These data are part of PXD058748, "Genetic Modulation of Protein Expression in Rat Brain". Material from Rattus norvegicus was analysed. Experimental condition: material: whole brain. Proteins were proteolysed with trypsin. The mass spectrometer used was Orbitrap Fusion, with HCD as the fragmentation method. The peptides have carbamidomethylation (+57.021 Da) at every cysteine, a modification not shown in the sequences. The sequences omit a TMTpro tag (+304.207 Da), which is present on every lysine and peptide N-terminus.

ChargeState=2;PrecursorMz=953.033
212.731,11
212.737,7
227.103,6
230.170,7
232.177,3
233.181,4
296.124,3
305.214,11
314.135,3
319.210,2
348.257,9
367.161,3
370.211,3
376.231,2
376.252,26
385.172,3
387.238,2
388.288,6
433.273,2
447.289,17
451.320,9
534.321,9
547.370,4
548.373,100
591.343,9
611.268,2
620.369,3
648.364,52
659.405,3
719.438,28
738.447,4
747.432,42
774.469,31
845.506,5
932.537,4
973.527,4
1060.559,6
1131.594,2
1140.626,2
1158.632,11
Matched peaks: 451.320 [y1], 548.373 [y2], 774.469 [y4], 845.506 [y5], 932.537 [y6], 1158.632 [y8], 376.252 [b1], 447.289 [b2], 534.321 [b3], 591.343 [b4], 648.364 [b5], 747.432 [b6], 973.527 [b8], 1060.559 [b9], 1131.594 [b10], 659.405 [y3-H2O], 1140.626 [y8-H2O], 348.257 [a1], 620.369 [a5], 719.438 [a6], 227.103 [int PE], 296.124 [int PES-H2O], 314.135 [int PES], 385.172 [int PESA], 611.268 [int PESAPE], 305.214 [cleaved tag]
First choice: AASGGVPESAPEPK, 0.99
Modified residues: only the fixed ones | Elemental formula: C71[13C]14H139N17[15N]4O27 | Monoisotopic mass: 1904.0500 Da | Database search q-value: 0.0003 | Neutral mass: 1904.051 Da | Order taken from the database: P7-E8, P11-E12